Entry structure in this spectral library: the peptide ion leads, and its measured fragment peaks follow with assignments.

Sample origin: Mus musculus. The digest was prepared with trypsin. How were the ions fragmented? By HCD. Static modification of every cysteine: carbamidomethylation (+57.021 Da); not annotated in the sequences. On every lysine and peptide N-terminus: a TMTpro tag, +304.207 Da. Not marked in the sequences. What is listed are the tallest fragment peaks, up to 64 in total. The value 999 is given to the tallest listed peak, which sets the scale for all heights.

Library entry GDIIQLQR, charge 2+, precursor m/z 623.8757
1119.620 : 23
1115.607 : 79
1114.604 : 40
1113.604 : 19
1091.626 : 339
1089.617 : 287
1086.608 : 999
1085.608 : 661
1084.612 : 125
1074.605 : 36
1073.598 : 22
1072.637 : 53 = b7
1071.594 : 29
1068.583 : 103
1051.617 : 142
1017.582 : 53
1014.571 : 58
944.574 : 85 = b6
942.538 : 30
938.533 : 22
885.517 : 29 = y7
867.495 : 88
831.490 : 158 = b5
810.418 : 47
803.495 : 23 = a5
770.489 : 360 = y6
703.431 : 176 = b4
695.390 : 27
691.395 : 23
683.409 : 31
657.405 : 27 = y5
615.363 : 29 = prec-NH3^2+
614.872 : 42 = prec-H2O^2+
591.838 : 76
590.347 : 169 = b3
582.361 : 23
566.347 : 37
544.320 : 29 = y4
477.263 : 199 = b2
476.328 : 116
454.808 : 31
451.321 : 110
434.251 : 73
432.734 : 43
418.299 : 42
416.261 : 20 = y3
399.236 : 26 = y3-NH3
382.209 : 22
352.219 : 25
323.224 : 28
305.214 : 33 = cleaved tag
303.178 : 28 = y2
286.151 : 57 = y2-NH3
269.125 : 23
268.141 : 24
242.150 : 38
233.180 : 31
230.170 : 49
196.108 : 54
175.119 : 215 = y1
168.113 : 246
158.092 : 33 = y1-NH3
120.735 : 40
120.624 : 32
P(correct): 99%